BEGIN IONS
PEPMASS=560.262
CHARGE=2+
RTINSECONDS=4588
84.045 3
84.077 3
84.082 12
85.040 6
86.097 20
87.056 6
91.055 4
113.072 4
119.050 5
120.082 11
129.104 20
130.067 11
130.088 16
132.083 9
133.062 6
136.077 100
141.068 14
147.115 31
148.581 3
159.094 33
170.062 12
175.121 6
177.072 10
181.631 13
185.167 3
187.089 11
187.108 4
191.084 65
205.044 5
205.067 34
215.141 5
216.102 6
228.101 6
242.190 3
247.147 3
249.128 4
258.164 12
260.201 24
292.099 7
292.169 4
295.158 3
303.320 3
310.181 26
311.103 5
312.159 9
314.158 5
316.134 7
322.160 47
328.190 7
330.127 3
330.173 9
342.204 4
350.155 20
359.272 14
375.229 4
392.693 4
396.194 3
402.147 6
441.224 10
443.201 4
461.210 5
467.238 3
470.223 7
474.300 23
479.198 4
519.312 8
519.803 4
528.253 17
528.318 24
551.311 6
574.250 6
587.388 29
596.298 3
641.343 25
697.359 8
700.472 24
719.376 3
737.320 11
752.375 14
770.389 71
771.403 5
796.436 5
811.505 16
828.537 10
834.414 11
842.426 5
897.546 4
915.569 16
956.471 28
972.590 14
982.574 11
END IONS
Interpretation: YWEISMYK
P(correct): 99%
Next best: n/a
Elemental formula: C54H74N10O14S | Intensity explained: 46% | Backbone bonds with an ion: 7 of 7 | Order not fixed by the main ion series: none
Assigned peaks: y1 (147.12), y2 (310.18), y3 (441.22), y4 (528.25), y5 (641.34), y6 (770.39), y7 (956.47), b2 (350.16), b3 (479.20), y1-H2O (129.10), y1-NH3 (130.09), y2-H2O (292.17), y6-H2O (752.38), y7-NH3++ (470.22), a2 (322.16), internal EIS-H2O (312.16), internal WE (316.13), internal EIS (330.17), internal EISM (461.21), imm(E-H2O) (84.05), imm(K-NH3) (84.08), imm(L/I) (86.10), imm(Y) (136.08), imm(W) (159.09)
Further peaks fit a co-eluting peptide: M(+15.99)GSQLLDVLK/2 at m/z 560.31, with b2 (205.07), y2 (260.20), b3 (292.10), y3 (359.27), y4 (474.30), y5 (587.39), y6 (700.47), y7 (828.54), y8 (915.57), y9 (972.59)

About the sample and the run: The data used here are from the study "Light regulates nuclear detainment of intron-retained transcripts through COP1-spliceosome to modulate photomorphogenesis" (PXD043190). Sample origin: Arabidopsis thaliana. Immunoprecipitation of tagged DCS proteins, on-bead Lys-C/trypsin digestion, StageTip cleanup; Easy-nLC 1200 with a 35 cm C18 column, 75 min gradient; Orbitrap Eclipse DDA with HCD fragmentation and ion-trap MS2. The sample: genotype: DCS3 overexpression (HA tag); treatment: immunoprecipitation bait DCS3 (HA tag). The sample was digested using trypsin. How were the ions fragmented? By HCD.